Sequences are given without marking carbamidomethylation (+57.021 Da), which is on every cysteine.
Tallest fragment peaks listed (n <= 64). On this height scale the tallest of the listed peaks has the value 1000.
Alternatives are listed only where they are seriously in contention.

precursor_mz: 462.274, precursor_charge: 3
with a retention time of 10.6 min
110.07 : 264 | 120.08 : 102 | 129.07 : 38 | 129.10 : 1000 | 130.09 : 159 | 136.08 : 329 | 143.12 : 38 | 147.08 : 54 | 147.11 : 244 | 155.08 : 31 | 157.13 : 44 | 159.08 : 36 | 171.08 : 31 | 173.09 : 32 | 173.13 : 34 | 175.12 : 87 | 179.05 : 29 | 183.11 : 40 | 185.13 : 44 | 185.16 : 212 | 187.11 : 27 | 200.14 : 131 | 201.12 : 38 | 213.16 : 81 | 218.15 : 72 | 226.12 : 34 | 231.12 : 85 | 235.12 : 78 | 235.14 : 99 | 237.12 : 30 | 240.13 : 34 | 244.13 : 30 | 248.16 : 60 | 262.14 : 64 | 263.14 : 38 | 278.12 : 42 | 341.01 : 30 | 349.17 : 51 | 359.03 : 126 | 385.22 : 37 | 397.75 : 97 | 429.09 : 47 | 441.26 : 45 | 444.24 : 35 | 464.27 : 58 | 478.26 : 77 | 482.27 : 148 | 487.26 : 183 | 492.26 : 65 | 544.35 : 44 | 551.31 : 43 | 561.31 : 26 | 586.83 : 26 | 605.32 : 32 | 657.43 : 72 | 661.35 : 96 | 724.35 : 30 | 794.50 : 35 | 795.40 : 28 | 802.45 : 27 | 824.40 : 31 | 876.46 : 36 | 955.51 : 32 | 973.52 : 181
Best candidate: VLAKPGSIHPHTK
Probability: 99%
Close rivals: none close
Mods: none; Theoretical neutral mass: 1383.7987 Da; Matched intensity: 52%; Bond coverage: 8 of 12; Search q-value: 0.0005; Measured neutral mass: 1383.800 Da; Specificity: one end was not made by the enzyme; Stretches of unproven order: V1-L2, G6-H9
Fragment assignments: {"imm(H)": 110.07, "y(1)-H2O": 129.10, "y(1)-NH3": 130.09, "y(1)": 147.11, "a(2)": 185.16, "b(2)": 213.16, "y(2)": 248.16, "y(3)": 385.22, "y(9)-H2O++": 478.26, "y(4)": 482.27, "y(9)++": 487.26, "internal PGSIH": 492.26, "y(10)++": 551.31, "y(11)++": 586.83, "y(8)": 876.46, "y(9)-H2O": 955.51, "y(9)": 973.52}

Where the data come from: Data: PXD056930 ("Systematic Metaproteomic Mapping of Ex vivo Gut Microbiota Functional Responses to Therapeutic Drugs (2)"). Sample details: organism: human gut metagenome; material: feces (ex vivo cultured gut microbiota). The peptides come from proteins digested with trypsin. For these measurements the instrument was Orbitrap Exploris 480 and fragmentation was done by HCD.